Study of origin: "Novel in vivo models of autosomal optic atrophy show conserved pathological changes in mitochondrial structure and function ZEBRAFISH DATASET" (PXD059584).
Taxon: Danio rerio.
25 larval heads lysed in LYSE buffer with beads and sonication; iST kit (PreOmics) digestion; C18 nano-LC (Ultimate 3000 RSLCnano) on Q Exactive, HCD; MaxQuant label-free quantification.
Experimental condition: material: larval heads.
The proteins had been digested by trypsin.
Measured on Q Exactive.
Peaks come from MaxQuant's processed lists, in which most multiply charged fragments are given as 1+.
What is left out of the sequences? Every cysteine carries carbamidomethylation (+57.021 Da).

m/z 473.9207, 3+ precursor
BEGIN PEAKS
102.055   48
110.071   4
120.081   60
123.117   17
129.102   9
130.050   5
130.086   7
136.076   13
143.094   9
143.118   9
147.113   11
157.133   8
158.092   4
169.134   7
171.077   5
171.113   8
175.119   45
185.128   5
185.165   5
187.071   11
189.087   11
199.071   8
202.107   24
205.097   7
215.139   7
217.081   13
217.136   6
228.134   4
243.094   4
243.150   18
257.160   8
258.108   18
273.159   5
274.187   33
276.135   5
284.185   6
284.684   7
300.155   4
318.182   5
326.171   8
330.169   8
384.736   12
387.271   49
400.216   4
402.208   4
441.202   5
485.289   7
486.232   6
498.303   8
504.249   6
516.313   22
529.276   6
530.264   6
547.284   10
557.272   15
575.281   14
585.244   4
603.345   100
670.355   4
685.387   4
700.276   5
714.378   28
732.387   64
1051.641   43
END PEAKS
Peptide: FGLGEALESEIVR
Certainty: near certain, 99%
Competing matches: none found
Formula: C63H102N16O21
Error: -0.2 ppm
Bond coverage: 10 of 12
Source protein: Titin isoform X1 (ttn.1, A0AC58GHJ4)
Species: Danio rerio
Observed mass: 1418.740 Da
Order taken from the database: F1-G2, G4-E5
Interpreted peaks: 603.35 = y5, 732.39 = y6, 120.08 = F immonium, 387.27 = y3, 102.06 = E immonium, 175.12 = y1, 274.19 = y2, 714.38 = y6-H2O, 516.31 = y4, 258.11 = int. GEA, 557.27 = b6-H2O, 575.28 = b6, 217.08 = int. ES, 189.09 = int. ES-CO, 187.07 = int. GE, 547.28 = a6, 143.12 = int. GL-CO, 199.07 = int. ES-H2O, 257.16 = y2-NH3, 157.13 = int. AL-CO, 498.30 = y4-H2O, 171.11 = int. GL, 205.10 = b2, 486.23 = b5-H2O, 504.25 = b5, 185.13 = int. AL, 318.18 = b3, 158.09 = y1-NH3, 300.16 = int. LGE, 228.13 = int. GLG, 670.36 = b7-H2O